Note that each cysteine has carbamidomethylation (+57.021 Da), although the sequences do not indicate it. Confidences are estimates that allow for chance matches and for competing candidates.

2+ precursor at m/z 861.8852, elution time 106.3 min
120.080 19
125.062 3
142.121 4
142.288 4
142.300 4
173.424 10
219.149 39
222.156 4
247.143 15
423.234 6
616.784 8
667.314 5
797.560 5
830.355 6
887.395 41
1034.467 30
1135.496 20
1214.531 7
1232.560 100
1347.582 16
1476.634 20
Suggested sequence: FVEDPTFGYEDFTR
Conf.: 0.99
PTMs: none
Precursor mass error: -0.9 ppm
Share of listed intensity explained: 91%
Cleavages seen: 9 of 13
Protein's organism: Homo sapiens
Neutral mass: 1721.756 Da
Termini: one end was not made by the enzyme
Order not shown by the fragments: F1-V2, E10-D11, F12-R14
Assigned peaks: {"1232.560": "y10", "887.395": "y7", "219.149": "a2", "1034.467": "y8", "1135.496": "y9", "1476.634": "y12", "120.080": "F immonium", "1347.582": "y11", "247.143": "b2", "616.784": "y10 2+", "1214.531": "y10-H2O", "830.355": "y6", "423.234": "y3", "667.314": "y5"}

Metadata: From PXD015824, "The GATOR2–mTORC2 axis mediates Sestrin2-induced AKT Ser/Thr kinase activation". Species of origin: Homo sapiens. Sample conditions: strain: HepG2; material: cell lysate; extract: anti-Flag pull-down; time: 24 h after adenovirus. Peptides were generated by digestion with trypsin. MS instrument: Orbitrap Fusion | fragmentation: HCD.